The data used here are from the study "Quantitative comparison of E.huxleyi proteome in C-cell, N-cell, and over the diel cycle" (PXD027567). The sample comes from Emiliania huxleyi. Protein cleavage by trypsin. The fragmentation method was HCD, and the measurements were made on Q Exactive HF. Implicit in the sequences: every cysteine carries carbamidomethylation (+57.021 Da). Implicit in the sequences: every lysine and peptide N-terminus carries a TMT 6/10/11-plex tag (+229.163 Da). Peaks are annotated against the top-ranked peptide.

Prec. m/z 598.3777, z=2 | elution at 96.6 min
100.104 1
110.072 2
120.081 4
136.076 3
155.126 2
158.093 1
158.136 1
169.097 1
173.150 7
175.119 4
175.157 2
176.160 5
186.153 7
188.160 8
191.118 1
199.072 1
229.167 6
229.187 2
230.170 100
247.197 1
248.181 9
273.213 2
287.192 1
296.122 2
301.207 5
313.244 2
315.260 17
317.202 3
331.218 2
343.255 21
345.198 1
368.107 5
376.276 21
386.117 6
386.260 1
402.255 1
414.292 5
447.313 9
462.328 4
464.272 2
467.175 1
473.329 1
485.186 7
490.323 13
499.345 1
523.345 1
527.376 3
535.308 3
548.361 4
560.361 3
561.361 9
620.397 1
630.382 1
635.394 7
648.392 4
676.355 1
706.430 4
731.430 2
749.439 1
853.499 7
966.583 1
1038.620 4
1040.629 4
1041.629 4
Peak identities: 120.081 imm(F), 230.170 intact tag, 315.260 a1, 343.255 b1, 376.276 y1, 447.313 y2, 462.328 a2, 490.323 b2, 548.361 y3, 561.361 b3, 620.397 a4, 630.382 b4-H2O, 635.394 y4, 648.392 b4, 706.430 y5, 731.430 b5-H2O, 749.439 b5, 853.499 y6
Suggested sequence: LFASTAK
Confidence: 99%
Formula: C50[13C]8H96N10[15N]2O14 | Error: +2.5 ppm | Bond coverage: 6 of 6 | Observed mass: 1194.741 Da